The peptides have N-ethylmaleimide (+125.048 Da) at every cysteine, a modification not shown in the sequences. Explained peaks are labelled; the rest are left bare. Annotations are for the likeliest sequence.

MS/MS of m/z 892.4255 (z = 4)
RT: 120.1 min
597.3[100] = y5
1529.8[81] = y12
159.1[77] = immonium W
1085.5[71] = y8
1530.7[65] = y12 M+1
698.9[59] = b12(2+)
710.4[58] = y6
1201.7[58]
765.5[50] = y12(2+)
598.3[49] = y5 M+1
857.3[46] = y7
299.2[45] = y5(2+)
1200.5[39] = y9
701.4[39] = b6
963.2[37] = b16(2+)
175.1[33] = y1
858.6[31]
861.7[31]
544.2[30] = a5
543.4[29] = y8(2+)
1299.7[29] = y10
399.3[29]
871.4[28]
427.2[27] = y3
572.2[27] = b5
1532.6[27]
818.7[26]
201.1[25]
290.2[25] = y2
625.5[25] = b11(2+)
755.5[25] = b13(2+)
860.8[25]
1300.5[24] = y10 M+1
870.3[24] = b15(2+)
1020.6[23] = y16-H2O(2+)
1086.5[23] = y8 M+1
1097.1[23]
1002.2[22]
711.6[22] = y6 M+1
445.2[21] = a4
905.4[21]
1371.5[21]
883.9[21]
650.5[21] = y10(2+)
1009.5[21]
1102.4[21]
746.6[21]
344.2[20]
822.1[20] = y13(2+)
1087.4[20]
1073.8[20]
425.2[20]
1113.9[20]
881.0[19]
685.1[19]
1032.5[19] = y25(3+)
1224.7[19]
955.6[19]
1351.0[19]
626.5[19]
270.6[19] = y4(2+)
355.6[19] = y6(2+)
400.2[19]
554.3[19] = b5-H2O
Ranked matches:
#1 FPNNVEPVTNHFITQWLN[Deamidated]DVDCFLGLHDR, fairly confident, 90%
Calculated monoisotopic mass: 3565.6725 Da
Precursor error: +0.1 ppm
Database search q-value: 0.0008
Stretches of unproven order: F1-N4, P7-H11, T14-Q15, N18-D19

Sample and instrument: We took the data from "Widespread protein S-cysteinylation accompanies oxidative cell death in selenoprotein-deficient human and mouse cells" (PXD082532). The study's record names Homo sapiens and Mus musculus. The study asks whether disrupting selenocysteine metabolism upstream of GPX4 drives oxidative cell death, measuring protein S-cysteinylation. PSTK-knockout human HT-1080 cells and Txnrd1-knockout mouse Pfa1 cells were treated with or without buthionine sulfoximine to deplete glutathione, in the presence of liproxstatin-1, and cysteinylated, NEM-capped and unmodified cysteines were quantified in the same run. Experimental condition: extract: in-gel tryptic digest. Digestion protease: trypsin. Instrument: Orbitrap Fusion Lumos (fragmentation by HCD). The fragment scans are low resolution (about ±0.5 m/z).